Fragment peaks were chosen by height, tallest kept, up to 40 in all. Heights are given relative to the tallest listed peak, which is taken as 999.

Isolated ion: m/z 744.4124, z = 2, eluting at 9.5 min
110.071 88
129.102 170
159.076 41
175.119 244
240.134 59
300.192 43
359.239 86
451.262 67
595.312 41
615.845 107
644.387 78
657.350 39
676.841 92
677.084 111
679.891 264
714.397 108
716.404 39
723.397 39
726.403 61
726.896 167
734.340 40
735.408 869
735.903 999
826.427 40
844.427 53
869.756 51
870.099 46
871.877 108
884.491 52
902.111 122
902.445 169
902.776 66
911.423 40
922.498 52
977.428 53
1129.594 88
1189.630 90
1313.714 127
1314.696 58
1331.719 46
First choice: EKSLEKEREALR
Match confidence: confident, 99%
Calculated monoisotopic mass: 1486.8104 Da | Share of listed intensity explained: 62% | Backbone bonds with an ion: 6 of 11 | Organism: Akkermansia muciniphila | Order not fixed by the main ion series: S3-E5, K6-E7, R8-E9, A10-L11
Peaks accounted for: y1+ at 175.119 | y3+ at 359.239 | y5+ at 644.387 | y7++ at 451.262 | y10++ at 615.845 | y11++ at 679.891 | b7+ at 844.427 | b9+ at 1129.594 | b11+ at 1313.714 | b11++ at 657.350 | y7-NH3+ at 884.491 | b2-H2O+ at 240.134 | b7-H2O+ at 826.427 | parent-H2O++ at 735.408 | parent-NH3++ at 735.903

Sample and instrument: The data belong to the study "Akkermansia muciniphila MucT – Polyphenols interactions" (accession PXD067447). The sample under study is from Akkermansia muciniphila ATCC BAA-835. Recorded for this sample: strain: MucT (ATCC BAA-835); material: cells; medium: basal medium; treatment: vehicle control; time: 21 h. The peptides result from digestion with trypsin. Setup: Orbitrap Exploris 480, HCD.